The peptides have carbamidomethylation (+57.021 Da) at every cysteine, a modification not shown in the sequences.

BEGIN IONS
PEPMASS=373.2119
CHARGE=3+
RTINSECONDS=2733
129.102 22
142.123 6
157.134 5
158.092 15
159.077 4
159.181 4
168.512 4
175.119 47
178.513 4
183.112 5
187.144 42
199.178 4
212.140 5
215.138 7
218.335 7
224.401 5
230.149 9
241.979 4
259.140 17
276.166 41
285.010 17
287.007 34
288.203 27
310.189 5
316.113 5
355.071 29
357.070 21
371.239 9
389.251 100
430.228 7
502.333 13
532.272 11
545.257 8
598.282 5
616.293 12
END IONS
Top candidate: TKEADAILTR - 98%
Modified residues: none | Explained intensity: 61% | Bonds covered: 7 of 9 | Order not fixed by the main ion series: T1-K2, E3-A4
Marked peaks: 158.092 [y1-NH3] | 175.119 [y1] | 187.144 [int(LT-CO)] | 212.140 [b2-H2O] | 215.138 [int(LT)] | 230.149 [b2] | 259.140 [y2-NH3] | 276.166 [y2] | 316.113 [int(EAD)] | 371.239 [y3-H2O] | 389.251 [y3] | 430.228 [b4] | 502.333 [y4] | 545.257 [b5] | 598.282 [b6-H2O] | 616.293 [b6]

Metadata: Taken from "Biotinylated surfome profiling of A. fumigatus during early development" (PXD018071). Taxon: Aspergillus fumigatus CEA10. The sample: strain: CEA10; extract: SDS buffer extract. Cleaved with trypsin. Run on Q Exactive HF.